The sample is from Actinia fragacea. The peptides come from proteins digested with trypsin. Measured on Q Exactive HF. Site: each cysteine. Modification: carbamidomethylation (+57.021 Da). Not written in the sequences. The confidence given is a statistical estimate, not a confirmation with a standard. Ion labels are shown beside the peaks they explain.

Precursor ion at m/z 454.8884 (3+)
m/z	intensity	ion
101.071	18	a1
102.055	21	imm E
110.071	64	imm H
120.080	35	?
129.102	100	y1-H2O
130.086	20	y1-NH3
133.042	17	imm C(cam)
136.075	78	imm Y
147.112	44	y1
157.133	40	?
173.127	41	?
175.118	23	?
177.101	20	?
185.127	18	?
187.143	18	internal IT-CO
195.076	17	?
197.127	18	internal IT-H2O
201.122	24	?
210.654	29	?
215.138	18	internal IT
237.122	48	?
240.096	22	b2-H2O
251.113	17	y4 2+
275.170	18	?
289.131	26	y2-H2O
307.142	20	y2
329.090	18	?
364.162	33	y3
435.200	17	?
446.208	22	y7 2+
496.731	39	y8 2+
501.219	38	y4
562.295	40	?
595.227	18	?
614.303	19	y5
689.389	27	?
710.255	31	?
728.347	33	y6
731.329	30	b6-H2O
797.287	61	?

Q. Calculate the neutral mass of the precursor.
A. First m/z − 1.00728, then × 3: 1361.643 Da.

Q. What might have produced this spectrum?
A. QEITYNLHGCK
Confidence: 0.99

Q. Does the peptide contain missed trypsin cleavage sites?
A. No missed sites.